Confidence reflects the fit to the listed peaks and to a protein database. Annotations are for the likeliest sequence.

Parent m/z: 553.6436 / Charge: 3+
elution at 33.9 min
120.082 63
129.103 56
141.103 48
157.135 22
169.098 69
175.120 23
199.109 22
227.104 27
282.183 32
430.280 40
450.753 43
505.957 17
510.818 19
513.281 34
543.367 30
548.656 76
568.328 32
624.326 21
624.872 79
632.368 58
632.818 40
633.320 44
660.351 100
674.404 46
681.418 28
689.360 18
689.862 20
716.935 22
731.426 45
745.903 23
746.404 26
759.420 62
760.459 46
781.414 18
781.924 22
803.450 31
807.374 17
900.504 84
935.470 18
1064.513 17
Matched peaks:
* 175.120 = y1
* 430.280 = y4
* 543.367 = y5
* 674.404 = y6
* 803.450 = y7
* 900.504 = y8
* 450.753 = y8++
* 513.281 = b4
* 660.351 = b5
* 759.420 = b6
* 731.426 = a6
* 120.082 = imm. F
Candidate sequences:
#1 RNEIFVPEMLIAAR	0.99
Formula: C74H123N21O20S | Calculated monoisotopic mass: 1657.8974 Da | Explained intensity: 39% | Cleavages seen: 8 of 13 | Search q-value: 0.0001 | Taxon: Acididesulfobacillus acetoxydans | Observed mass: 1657.909 Da

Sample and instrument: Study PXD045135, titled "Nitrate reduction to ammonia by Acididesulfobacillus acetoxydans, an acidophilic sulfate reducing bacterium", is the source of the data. Derived from Acididesulfobacillus acetoxydans. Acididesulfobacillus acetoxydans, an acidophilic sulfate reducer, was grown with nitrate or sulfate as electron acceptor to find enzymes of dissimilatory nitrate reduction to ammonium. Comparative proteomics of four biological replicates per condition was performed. Peptides were produced with trypsin as the protease. MS instrument: Orbitrap Exploris 480 | fragmentation: HCD.